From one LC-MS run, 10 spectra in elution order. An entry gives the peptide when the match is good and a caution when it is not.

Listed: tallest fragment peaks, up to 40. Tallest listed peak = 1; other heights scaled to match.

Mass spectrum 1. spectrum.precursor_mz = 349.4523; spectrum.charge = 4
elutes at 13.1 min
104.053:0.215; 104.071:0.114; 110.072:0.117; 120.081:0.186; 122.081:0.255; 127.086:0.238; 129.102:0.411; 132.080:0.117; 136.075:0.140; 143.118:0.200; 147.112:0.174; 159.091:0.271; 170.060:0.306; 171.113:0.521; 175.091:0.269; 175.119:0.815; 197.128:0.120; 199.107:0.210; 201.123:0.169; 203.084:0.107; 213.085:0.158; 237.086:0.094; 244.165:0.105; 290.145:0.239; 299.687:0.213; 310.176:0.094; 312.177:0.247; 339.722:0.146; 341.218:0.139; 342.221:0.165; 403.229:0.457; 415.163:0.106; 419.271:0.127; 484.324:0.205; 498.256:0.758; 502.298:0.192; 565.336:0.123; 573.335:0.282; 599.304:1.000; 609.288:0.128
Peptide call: WADGKPQKPVLR
P(correct): 90%
Precursor neutral mass: 1393.780 Da
Peak identities:
mz,ion
175.119,y1+
159.091,imm(W)
484.324,y4+
419.271,y7++

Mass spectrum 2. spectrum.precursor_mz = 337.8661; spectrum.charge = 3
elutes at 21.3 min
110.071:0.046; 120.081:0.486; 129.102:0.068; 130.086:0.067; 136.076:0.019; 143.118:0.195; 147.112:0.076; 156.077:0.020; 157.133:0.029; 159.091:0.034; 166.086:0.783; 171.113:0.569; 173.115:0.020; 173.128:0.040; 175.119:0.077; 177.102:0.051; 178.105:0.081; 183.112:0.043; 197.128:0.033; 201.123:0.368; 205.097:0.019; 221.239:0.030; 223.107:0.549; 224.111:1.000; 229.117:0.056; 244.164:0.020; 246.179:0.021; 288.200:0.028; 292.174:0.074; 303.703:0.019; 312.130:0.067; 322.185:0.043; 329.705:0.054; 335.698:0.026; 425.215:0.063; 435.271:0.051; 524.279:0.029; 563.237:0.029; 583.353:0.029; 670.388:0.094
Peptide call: IDLSSHIVK
P(correct): 90%
Precursor neutral mass: 1010.576 Da
Peak identities:
mz,ion
201.123,a2+
670.388,y6+
147.112,y1+
129.102,y1-H2O+
130.086,y1-NH3+
229.117,b2+
110.071,imm(H)
583.353,y5+
335.698,y6++
246.179,y2+

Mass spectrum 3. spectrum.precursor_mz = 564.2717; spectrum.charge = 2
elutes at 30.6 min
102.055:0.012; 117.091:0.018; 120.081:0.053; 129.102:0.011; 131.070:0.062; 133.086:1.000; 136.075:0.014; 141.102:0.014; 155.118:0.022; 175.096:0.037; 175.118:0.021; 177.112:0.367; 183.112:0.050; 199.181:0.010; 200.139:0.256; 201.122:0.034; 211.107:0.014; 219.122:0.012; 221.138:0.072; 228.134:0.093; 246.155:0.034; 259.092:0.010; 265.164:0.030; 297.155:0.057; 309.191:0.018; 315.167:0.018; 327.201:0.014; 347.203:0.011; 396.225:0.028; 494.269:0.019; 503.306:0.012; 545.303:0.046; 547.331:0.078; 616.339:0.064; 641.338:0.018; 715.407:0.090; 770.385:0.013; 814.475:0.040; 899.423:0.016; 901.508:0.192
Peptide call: EVEEFFATR
P(correct): 90%
Precursor neutral mass: 1126.529 Da
Peak identities:
mz,ion
120.081,imm(F)
201.122,a2+
175.118,y1+
494.269,y4+
641.338,y5+
899.423,y7+
211.107,b2-H2O+
770.385,y6+
102.055,a1+
347.203,y3+
Apparently also in the isolation window: NISVVAGIEAR (2+), giving b2+ 228.134, y2+ 246.155, b3+ 315.167, y5+ 545.303, y6+ 616.339, y7+ 715.407, y8+ 814.475, y9+ 901.508

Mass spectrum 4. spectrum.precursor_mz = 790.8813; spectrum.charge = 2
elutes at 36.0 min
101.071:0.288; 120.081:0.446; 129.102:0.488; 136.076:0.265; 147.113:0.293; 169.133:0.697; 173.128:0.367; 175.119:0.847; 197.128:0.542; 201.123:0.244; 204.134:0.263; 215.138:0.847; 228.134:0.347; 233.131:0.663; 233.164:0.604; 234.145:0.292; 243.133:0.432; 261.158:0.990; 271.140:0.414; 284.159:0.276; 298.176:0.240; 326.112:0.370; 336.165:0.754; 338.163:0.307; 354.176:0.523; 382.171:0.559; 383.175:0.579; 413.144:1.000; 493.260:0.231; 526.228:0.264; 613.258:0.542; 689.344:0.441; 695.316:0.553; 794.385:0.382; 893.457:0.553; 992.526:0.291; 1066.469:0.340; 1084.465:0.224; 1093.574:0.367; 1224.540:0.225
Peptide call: AAQMLSGIDLDSGM[Oxidation]R
P(correct): 45%
Lower-ranked matches: PVC[Carbamidomethyl]KDTHMGRHGGK with an M+1 precursor 15%; AAQM[Oxidation]LSGIDLDSGMR 5%
Precursor neutral mass: 1579.748 Da
Peak identities (top candidate):
mz,ion
175.119,y1+
271.140,b3+
1066.469,y10+
101.071,imm(Q)

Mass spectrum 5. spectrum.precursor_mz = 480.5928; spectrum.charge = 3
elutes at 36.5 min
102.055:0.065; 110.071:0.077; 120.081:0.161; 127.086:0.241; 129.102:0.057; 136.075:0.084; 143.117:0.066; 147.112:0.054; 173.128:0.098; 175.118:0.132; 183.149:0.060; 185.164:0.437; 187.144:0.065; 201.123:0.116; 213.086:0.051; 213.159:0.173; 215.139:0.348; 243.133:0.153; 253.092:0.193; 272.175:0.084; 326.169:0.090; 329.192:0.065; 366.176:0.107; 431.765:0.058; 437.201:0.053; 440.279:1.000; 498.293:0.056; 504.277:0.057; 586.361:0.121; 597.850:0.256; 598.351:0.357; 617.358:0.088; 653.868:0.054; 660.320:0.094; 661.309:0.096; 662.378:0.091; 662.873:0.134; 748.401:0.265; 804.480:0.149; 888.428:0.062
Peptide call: LVEPLDIANYHR
P(correct): 90%
Precursor neutral mass: 1438.757 Da
Peak identities:
mz,ion
185.164,a2+
213.159,b2+
175.118,y1+
660.320,y5+
136.075,imm(Y)
110.071,imm(H)
102.055,imm(E)
888.428,y7+

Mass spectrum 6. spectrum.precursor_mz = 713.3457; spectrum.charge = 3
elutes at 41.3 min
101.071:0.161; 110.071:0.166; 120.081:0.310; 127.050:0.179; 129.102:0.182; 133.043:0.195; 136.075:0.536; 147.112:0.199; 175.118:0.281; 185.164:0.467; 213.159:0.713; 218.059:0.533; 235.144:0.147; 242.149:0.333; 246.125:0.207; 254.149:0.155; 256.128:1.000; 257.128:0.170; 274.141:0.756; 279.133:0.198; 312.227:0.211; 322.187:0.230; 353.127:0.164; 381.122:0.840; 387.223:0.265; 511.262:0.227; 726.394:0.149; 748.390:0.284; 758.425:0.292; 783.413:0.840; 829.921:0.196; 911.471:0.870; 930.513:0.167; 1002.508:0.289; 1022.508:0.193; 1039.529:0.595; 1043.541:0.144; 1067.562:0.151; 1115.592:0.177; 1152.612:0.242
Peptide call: C[Carbamidomethyl]GYVYPSMIHATPGVQMVK
P(correct): 90%
Precursor neutral mass: 2137.015 Da
Peak identities:
mz,ion
256.128,internal TPG
381.122,b3+
136.075,imm(Y)
218.059,b2+
758.425,y7+
748.390,y14++
322.187,internal IHA
147.112,y1+
829.921,y15++
133.043,a1+
129.102,y1-H2O+
930.513,y9+
110.071,imm(H)
353.127,a3+
101.071,imm(Q)
254.149,internal PGV
1067.562,y10+

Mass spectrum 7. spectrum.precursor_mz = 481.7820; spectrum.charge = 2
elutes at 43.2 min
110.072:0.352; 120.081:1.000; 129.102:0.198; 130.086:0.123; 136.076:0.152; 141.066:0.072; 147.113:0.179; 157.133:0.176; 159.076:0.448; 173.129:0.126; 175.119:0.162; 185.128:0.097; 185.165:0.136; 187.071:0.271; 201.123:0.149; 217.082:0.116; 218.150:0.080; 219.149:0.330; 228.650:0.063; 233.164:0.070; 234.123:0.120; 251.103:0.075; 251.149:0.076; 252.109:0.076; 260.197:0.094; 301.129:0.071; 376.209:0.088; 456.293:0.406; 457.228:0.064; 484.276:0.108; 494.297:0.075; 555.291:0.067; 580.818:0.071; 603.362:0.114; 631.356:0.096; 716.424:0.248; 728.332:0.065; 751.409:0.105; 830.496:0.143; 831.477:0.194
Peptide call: FVDVLELK
P(correct): 90%
Precursor neutral mass: 961.549 Da
Peak identities:
mz,ion
120.081,imm(F)
219.149,a2+
716.424,y6+
129.102,y1-H2O+
147.113,y1+
130.086,y1-NH3+
260.197,y2+
457.228,internal DVLE

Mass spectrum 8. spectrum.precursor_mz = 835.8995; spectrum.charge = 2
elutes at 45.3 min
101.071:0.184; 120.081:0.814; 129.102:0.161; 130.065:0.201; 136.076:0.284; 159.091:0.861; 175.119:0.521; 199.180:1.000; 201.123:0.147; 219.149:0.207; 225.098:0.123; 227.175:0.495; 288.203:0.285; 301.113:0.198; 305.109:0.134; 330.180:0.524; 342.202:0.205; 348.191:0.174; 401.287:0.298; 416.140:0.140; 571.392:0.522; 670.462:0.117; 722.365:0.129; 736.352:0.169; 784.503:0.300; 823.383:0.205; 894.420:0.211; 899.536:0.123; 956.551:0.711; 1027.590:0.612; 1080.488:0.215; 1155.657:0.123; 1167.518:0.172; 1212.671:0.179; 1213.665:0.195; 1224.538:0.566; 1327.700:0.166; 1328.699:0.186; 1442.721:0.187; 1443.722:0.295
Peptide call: LSFVGSGEASGGFWNR
P(correct): 99%
Precursor neutral mass: 1669.784 Da
Peak identities:
mz,ion
159.091,imm(W)
120.081,imm(F)
1224.538,y12+
330.180,b3-H2O+
175.119,y1+
1080.488,y10+
894.420,y8+
823.383,y7+
348.191,b3+
1167.518,y11+
736.352,y6+
201.123,b2+

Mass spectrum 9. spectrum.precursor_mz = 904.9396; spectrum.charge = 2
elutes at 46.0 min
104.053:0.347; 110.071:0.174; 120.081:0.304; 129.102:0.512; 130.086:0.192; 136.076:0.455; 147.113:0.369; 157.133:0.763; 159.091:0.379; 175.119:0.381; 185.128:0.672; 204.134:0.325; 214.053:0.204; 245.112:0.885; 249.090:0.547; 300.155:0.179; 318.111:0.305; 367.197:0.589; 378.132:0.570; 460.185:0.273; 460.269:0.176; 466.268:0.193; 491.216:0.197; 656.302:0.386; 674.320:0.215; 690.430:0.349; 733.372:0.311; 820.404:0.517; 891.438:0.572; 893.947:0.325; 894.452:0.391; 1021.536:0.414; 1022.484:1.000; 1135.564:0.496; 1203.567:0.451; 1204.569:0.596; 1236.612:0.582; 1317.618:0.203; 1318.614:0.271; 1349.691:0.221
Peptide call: AAMGELTIMASGTDEALK
P(correct): 99%
Precursor neutral mass: 1807.865 Da
Peak identities:
mz,ion
1022.484,y10+
1236.612,y12+
891.438,y9+
820.404,y8+
129.102,y1-H2O+
1135.564,y11+
656.302,b7-H2O+
147.113,y1+
104.053,imm(M)
733.372,y7+
318.111,internal MGE
460.185,b5+
1349.691,y13+
674.320,b7+
130.086,y1-NH3+
300.155,internal GEL

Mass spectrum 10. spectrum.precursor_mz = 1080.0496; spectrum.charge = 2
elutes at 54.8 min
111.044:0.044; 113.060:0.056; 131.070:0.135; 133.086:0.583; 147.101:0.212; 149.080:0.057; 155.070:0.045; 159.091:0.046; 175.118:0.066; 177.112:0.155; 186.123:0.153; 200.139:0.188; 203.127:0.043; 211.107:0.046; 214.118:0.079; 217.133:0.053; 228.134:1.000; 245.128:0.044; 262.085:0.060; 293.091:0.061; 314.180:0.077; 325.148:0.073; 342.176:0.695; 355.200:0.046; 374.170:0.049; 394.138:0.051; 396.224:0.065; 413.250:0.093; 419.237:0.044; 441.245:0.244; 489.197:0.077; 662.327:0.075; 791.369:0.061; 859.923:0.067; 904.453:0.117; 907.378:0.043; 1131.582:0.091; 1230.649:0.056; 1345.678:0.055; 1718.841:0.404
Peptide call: NLNVPFEDVNILENEMLR
P(correct): 99%
Precursor neutral mass: 2158.085 Da
Peak identities:
mz,ion
228.134,b2+
342.176,b3+
1718.841,y14+
441.245,b4+
200.139,a2+
186.123,internal NV-CO
904.453,y7+
413.250,a4+
1131.582,y9+
214.118,internal NV
314.180,a3+
489.197,internal PFED
662.327,y5+
325.148,b3-NH3+
859.923,y14++
175.118,y1+
791.369,y6+
1230.649,y10+
1345.678,y11+
217.133,internal PF-CO
374.170,internal PFE
211.107,b2-NH3+
245.128,internal PF

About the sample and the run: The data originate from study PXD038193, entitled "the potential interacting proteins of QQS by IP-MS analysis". Material from Arabidopsis thaliana was analysed. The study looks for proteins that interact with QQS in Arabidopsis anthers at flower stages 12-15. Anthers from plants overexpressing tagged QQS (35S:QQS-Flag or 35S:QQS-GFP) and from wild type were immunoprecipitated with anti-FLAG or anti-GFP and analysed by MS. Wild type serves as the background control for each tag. Experimental condition: material: anthers; time: flower stage 12-15; genotype: wild type; extract: anti-FLAG immunoprecipitation. Digestion protease: trypsin. These are HCD spectra acquired on LTQ.